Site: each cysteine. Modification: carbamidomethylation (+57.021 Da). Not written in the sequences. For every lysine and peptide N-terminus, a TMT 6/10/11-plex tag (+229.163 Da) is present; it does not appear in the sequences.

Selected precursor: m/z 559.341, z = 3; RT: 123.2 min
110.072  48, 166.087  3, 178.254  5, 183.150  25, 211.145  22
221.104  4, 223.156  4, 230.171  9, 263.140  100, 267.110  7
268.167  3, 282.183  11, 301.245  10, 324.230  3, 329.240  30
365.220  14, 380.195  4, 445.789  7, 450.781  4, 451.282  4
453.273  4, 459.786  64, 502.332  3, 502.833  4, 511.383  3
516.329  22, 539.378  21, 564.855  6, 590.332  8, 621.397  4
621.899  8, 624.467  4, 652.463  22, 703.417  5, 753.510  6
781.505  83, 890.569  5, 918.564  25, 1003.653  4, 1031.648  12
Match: VPLIEHLPLATPF
Match probability: 99%
Modifications: only the fixed ones; Calculated monoisotopic mass: 1674.9912 Da; Bond coverage: 10 of 12; Protein: Radical SAM domain protein (Dhaf_4173, B8FTT9); Residues: 7-19; Taxon: Desulfitobacterium hafniense; Precursor neutral mass: 1675.001 Da
What each peak is:
* 110.07 = imm. H
* 166.09 = y1
* 183.15 = internal PL-CO
* 211.15 = internal PL
* 230.17 = tag ion
* 263.14 = y2
* 267.11 = internal EH
* 282.18 = internal PLA
* 301.25 = a1
* 324.23 = internal PLI
* 329.24 = b1
* 380.20 = internal IEH
* 450.78 = b6-H2O 2+
* 451.28 = b6-H2O 2+ 13C
* 453.27 = internal PLIE
* 459.79 = b6 2+
* 511.38 = a3
* 516.33 = b7 2+
* 539.38 = b3
* 564.86 = b8 2+
* 590.33 = internal PLIEH
* 621.40 = b9 2+
* 624.47 = a4
* 652.46 = b4
* 703.42 = internal PLIEHL
* 753.51 = a5
* 781.51 = b5
* 890.57 = a6
* 918.56 = b6
* 1003.65 = a7
* 1031.65 = b7

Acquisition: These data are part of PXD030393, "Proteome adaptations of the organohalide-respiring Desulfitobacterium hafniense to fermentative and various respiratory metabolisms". The sample material stems from Desulfitobacterium hafniense DCB-2. Recorded for this sample: strain: DCB-2; material: cells; extract: OFF-Gel peptide fraction; fraction: 05. Cleavage enzyme: trypsin. How were the spectra acquired? On Orbitrap Fusion Lumos, using HCD.